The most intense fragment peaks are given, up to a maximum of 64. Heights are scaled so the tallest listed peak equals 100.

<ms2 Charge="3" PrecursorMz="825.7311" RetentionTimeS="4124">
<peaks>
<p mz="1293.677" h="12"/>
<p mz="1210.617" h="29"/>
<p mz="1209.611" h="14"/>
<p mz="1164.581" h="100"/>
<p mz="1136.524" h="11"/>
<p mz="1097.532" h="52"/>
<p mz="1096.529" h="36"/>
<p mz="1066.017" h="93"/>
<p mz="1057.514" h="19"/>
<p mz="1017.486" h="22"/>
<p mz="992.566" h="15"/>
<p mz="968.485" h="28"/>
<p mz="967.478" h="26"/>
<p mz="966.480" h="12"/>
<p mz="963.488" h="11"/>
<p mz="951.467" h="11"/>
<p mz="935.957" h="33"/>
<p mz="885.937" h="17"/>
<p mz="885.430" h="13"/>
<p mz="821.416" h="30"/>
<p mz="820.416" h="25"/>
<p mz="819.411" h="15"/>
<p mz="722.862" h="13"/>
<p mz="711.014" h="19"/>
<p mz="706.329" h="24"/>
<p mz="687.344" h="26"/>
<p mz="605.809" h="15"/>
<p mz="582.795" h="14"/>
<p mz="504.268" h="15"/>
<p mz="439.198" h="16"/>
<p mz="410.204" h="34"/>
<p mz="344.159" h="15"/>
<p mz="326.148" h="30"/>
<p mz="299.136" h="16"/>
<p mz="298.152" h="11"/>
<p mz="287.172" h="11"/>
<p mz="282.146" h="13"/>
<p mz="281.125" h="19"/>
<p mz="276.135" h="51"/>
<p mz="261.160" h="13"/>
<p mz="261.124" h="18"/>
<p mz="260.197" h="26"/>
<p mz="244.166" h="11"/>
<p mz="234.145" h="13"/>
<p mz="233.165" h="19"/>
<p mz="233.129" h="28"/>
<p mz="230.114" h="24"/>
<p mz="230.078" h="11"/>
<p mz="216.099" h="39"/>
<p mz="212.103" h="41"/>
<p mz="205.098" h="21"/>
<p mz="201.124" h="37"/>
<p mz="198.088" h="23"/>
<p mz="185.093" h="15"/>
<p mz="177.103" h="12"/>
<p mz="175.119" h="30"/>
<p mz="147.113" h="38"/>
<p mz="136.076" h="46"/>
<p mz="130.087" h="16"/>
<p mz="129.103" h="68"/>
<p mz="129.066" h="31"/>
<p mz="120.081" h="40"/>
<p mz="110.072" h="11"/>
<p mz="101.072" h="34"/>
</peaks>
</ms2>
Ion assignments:
147.113	y1 +K
260.197	y2 +L
504.268	y4 +DE
706.329	y6 +SD
819.411	y7 +L
410.204	y7++
966.480	y8 +F
1164.581	y10 +PT
582.795	y10++
885.430	y15++
935.957	y16++ +T
1017.486	y17++ +Y
1066.017	y18++ +P
129.066	b2 +GA
230.114	b3 +T
344.159	b4 +N
129.103	y1-H2O
130.087	y1-NH3
1057.514	y18-NH3++
212.103	b3-H2O
326.148	b4-H2O
101.072	a2
198.088	int(TN-H2O)
201.124	int(LS)
216.099	int(TN)
233.129	int(PY-CO)
233.165	int(FL-CO)
261.124	int(PY)
261.160	int(FL)
120.081	immonium F
136.076	immonium Y
820.416	y7 13C
885.937	y15++ 13C
967.478	y8 13C
968.485	y8 13C2
Top candidate: GATNPYTEANYKPTFLSDDELK via the M+1 peak
Certainty: good
Other candidates: n/a
Modified residues: none; Molecular formula: C110H164N26O39; Source protein: Basic helix-loop-helix ARNT-like protein 1 (BMAL1, O00327); Position in protein: 127-148

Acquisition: Derived from Homo sapiens. Sample details: material: bladder tissue; method: LC-MS/MS, Q Exactive HF. enzyme=trypsin. Fragmentation | HCD.